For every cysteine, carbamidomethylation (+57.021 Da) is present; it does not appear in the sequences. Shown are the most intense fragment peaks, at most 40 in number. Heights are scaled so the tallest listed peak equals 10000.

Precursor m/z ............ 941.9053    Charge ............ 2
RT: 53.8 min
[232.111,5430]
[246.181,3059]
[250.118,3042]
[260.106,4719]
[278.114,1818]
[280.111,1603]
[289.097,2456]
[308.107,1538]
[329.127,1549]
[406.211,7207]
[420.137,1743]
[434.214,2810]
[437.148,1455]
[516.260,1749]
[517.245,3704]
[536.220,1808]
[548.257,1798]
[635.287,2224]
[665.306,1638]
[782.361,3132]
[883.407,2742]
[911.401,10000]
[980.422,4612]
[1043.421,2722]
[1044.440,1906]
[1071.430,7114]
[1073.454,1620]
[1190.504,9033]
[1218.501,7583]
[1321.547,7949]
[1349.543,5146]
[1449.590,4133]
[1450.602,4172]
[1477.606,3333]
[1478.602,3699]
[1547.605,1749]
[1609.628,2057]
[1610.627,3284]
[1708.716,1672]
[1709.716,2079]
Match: NYRNSFECFMQCVK, 0.99
PTMs: only the fixed ones
Backbone bonds with an ion: 11 of 13
Order taken from the database: N1-Y2, V13-K14
Explained peaks:
[232.111,5430] = unknown
[246.181,3059] = y2
[250.118,3042] = a2
[260.106,4719] = b2-H2O
[278.114,1818] = b2
[280.111,1603] = internal CF-CO
[289.097,2456] = internal QC
[308.107,1538] = internal CF
[329.127,1549] = unknown
[406.211,7207] = y3
[420.137,1743] = internal MQC
[434.214,2810] = b3
[437.148,1455] = internal FEC
[516.260,1749] = y4-H2O
[517.245,3704] = y4-NH3
[536.220,1808] = b8²⁺
[548.257,1798] = b4
[635.287,2224] = b5
[665.306,1638] = y5
[782.361,3132] = b6
[883.407,2742] = a7
[911.401,10000] = b7
[980.422,4612] = unknown
[1043.421,2722] = unknown
[1044.440,1906] = unknown
[1071.430,7114] = b8
[1073.454,1620] = unknown
[1190.504,9033] = a9
[1218.501,7583] = b9
[1321.547,7949] = a10
[1349.543,5146] = b10
[1449.590,4133] = y11
[1450.602,4172] = y11+i
[1477.606,3333] = b11
[1478.602,3699] = b11+i
[1547.605,1749] = unknown
[1609.628,2057] = unknown
[1610.627,3284] = unknown
[1708.716,1672] = unknown
[1709.716,2079] = unknown

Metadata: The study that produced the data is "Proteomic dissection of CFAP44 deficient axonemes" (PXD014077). Source organism: Leishmania mexicana MHOM/GT/2001/U1103. The enzyme used for digestion was trypsin. Acquired on Q Exactive with HCD.